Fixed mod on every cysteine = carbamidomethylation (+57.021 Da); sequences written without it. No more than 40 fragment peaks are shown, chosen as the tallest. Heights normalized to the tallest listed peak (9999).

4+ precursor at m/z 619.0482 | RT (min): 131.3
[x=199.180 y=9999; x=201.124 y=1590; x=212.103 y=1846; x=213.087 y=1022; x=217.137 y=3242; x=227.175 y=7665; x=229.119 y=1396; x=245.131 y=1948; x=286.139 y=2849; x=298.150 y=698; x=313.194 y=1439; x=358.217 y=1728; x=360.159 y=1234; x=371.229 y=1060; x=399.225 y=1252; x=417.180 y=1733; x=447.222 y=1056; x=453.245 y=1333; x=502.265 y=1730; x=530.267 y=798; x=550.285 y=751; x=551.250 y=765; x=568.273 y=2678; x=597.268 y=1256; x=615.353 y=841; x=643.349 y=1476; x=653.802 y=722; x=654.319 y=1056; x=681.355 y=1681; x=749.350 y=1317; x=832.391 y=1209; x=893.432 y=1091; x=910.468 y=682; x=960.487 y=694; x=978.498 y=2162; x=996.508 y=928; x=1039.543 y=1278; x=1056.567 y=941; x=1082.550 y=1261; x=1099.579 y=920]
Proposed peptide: DIFVEAHHEDLYAAIDCLVDK
Posterior probability: 0.60
Fragment matches:
749.350 → y6
229.119 → b2
597.268 → b10^2
653.802 → b11^2
201.124 → a2

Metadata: Species of origin: Cupriavidus metallidurans CH34. Recorded for this sample: medium: Tris-buffered mineral salt medium with sodium gluconate. Cleaved with trypsin. Instrument: Orbitrap Exploris 480; fragmentation: HCD.